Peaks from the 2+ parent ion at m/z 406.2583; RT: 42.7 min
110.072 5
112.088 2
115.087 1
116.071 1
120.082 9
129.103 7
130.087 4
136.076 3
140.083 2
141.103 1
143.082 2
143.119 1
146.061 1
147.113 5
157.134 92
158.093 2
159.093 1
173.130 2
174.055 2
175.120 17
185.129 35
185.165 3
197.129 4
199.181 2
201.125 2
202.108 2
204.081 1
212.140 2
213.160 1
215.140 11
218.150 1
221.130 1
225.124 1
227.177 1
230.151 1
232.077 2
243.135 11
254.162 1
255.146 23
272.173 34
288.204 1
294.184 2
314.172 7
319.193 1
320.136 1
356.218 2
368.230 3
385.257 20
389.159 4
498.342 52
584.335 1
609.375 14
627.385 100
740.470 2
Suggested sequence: ALEIIPR
Match confidence: 90%
Mass error: +7.0 ppm
Matched intensity: 85%
Cleavages seen: 6 of 6
Observed mass: 810.502 Da
Fragment assignments: y1 at 175.120, y2 at 272.173, y3 at 385.257, y4 at 498.342, y5 at 627.385, y6 at 740.470, b2 at 185.129, b3 at 314.172, y1-NH3 at 158.093, y2-H2O at 254.162, y2-NH3 at 255.146, y3-NH3 at 368.230, y5-H2O at 609.375, a2 at 157.134, int II-CO at 199.181, int LE-CO at 215.140, int LE-H2O at 225.124, int II at 227.177, int LE at 243.135, int LEI at 356.218, imm R-NH3 at 112.088

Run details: Sample: Homo sapiens. The digesting enzyme was trypsin. The mass spectrometer used was Q Exactive, with HCD as the fragmentation method.